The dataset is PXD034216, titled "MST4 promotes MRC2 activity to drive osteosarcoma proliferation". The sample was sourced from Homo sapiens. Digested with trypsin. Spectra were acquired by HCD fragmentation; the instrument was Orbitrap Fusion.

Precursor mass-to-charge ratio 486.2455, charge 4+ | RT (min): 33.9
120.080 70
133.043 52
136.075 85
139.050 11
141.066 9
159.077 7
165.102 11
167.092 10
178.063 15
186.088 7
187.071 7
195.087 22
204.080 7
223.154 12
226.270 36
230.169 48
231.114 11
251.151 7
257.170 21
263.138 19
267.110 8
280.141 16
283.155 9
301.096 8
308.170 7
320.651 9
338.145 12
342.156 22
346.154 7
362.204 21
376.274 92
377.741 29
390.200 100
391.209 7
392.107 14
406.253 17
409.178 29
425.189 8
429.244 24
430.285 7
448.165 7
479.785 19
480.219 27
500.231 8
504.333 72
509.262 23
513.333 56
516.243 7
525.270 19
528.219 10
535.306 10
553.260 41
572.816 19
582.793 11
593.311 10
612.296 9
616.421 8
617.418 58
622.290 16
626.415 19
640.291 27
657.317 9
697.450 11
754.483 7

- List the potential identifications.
  AAHEALGQFC(cam)C(cam)ALHK(tmt) (99%)

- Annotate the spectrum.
    120.08 imm. F
  133.04 imm. C(cam)
  230.17 intact tag
  257.17 y2++
  280.14 b3
  338.15 internal-AHE
  376.27 y1
  392.11 internal-C(cam)C(cam)A
  409.18 b4
  429.24 y5++
  480.22 b5
  509.26 y6++
  513.33 y2
  582.79 y7++
  626.42 y3
  697.45 y4

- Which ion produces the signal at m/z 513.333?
  Ion: y2. m/z: 513.333. Corresponds to the last 2 residues (HK), charge 1+.

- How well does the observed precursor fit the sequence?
  The calculated m/z equals 486.2461; accordingly, the error equals -1.2 ppm.

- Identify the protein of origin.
  Importin-4 (IPO4, Q8TEX9), residues 716 to 730.

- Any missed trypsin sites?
  Zero.